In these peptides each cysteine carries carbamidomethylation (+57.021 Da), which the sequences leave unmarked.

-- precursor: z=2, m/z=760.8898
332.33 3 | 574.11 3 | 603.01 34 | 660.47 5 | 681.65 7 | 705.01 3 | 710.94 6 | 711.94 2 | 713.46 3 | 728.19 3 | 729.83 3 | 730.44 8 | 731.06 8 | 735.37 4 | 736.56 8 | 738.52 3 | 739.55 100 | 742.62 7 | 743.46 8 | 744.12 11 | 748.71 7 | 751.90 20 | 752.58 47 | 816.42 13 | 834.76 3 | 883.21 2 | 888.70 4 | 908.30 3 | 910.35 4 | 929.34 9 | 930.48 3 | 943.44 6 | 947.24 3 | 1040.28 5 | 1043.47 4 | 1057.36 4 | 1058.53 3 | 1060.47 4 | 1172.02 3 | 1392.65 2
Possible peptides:
1) [Carbamyl]-GTDFQLNQLEGKK	very likely, 85%
2) something unlisted	long shot, 15%
Chemical formula: C65H105N19O23; Monoisotopic mass: 1519.7631 Da; Bond coverage: 8 of 12; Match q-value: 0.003; Order not shown by the fragments: Q5-L6, N7-Q8, G11-K13
Marked peaks:
332.33 → y3
816.42 → y7
1057.36 → y9
603.01 → y10^2
660.47 → y11^2
710.94 → y12^2
947.24 → b8
1060.47 → b9
1043.47 → b9-17
929.34 → y8 or b8-18
751.90 → parent-18^2
1058.53 → y9 isotope

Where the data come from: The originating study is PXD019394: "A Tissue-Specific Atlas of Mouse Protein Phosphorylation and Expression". Source organism: Mus musculus. Conditions of this sample: run type: fraction series; material: testis; extract: phosphopeptides, SCX-IMAC enrichment; fraction: 7. Proteolytic enzyme: trypsin. Acquisition: CID on LTQ Orbitrap. The fragment scans are low resolution (about ±0.5 m/z).